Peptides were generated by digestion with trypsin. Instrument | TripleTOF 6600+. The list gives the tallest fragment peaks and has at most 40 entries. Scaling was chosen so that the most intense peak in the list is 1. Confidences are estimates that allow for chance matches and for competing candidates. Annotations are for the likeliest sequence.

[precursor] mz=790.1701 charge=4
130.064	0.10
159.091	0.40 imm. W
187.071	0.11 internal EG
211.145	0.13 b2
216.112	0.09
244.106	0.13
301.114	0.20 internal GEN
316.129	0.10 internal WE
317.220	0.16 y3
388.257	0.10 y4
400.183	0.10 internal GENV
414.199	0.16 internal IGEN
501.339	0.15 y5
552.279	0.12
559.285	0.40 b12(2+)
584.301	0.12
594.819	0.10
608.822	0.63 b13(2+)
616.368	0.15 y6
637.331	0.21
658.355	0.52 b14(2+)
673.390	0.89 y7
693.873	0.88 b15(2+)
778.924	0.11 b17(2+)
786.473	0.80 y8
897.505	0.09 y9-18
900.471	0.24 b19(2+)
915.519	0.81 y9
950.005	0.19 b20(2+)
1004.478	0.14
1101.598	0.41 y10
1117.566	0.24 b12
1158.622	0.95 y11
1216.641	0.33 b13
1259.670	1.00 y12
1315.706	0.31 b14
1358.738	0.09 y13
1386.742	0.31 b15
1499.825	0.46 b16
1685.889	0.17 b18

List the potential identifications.
LPLVGGHEGAGEVVAIGENVTGWELGDLAGIK
Confidence: secure
Next best: -

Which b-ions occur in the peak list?
b2, b12, b13, b14, b15, b16, b17, b18, b19 and b20.

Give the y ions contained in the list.
y3, y4, y5, y6, y7, y8, y9, y10, y11, y12 and y13.